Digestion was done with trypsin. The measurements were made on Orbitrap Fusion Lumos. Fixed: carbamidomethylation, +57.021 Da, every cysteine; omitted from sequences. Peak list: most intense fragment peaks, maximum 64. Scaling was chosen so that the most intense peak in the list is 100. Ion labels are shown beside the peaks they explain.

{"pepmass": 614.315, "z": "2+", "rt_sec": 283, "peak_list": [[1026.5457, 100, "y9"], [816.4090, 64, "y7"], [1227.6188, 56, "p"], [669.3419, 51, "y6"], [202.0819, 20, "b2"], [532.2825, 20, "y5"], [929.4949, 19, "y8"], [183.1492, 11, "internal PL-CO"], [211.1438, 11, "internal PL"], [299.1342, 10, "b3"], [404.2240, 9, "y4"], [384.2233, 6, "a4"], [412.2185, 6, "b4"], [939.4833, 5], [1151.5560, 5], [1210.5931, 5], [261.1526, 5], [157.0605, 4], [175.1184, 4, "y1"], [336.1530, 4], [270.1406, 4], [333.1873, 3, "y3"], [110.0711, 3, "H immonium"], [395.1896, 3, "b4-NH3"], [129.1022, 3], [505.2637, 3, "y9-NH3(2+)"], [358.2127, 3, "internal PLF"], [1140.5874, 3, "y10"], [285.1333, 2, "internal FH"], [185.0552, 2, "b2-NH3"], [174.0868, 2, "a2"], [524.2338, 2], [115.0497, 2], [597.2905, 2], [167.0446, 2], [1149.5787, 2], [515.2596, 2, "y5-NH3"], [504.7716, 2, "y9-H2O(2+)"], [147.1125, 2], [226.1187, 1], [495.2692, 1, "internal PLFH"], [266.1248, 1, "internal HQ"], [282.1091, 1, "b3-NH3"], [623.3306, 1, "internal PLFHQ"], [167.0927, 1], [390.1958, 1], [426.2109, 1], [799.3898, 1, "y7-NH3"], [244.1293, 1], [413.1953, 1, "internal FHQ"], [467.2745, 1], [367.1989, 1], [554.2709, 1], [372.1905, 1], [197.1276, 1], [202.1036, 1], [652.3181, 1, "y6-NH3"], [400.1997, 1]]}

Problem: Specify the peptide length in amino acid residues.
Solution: Its length is 11 residues.

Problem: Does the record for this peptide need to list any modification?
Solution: No modification to report.

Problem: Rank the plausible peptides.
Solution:
* SNPLFHQAASR	99%

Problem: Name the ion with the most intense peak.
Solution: m/z 1026.5457 is y9: the last 9 residues (PLFHQAASR), charge 1+.

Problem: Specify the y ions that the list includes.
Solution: y1, y3, y4, y5, y6, y7, y8, y9 and y10.